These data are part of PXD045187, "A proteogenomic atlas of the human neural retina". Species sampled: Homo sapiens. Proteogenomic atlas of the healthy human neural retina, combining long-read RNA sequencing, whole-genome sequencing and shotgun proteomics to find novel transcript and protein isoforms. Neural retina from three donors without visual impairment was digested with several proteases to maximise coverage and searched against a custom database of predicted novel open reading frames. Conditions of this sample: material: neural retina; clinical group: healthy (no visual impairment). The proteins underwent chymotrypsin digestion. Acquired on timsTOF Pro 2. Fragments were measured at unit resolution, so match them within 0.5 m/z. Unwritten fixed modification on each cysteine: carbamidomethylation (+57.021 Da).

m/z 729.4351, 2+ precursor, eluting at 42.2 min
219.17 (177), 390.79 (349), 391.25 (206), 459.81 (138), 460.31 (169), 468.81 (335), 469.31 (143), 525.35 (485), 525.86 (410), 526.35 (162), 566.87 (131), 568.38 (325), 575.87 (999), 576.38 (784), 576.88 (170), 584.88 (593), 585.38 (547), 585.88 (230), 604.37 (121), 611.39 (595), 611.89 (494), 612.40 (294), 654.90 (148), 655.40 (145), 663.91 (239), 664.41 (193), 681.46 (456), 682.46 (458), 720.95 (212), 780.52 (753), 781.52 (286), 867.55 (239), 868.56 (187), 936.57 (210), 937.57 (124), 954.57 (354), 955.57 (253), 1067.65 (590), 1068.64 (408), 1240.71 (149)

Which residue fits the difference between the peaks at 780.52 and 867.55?
The distance between the peaks is 87.03, which fits the residue mass of serine (S), 87.03.

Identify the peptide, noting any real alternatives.
1) RLIGQIVSSITASL | 0.99

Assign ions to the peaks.
y2: 219.17
b7^2: 390.79
y4: 391.25
b5: 568.38
b11^2: 584.88
b13^2: 663.91
b6-NH3: 664.41
b6: 681.46
b7: 780.52
b7 iso1: 781.52
b8: 867.55
b9-H2O: 936.57
b9: 954.57
b9 iso1: 955.57
b10: 1067.65
b10 iso1: 1068.64

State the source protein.
Tubulin alpha-1A chain (TUBA1A, Q71U36), residues 229 to 242 (other genes whose proteins hold it: 2).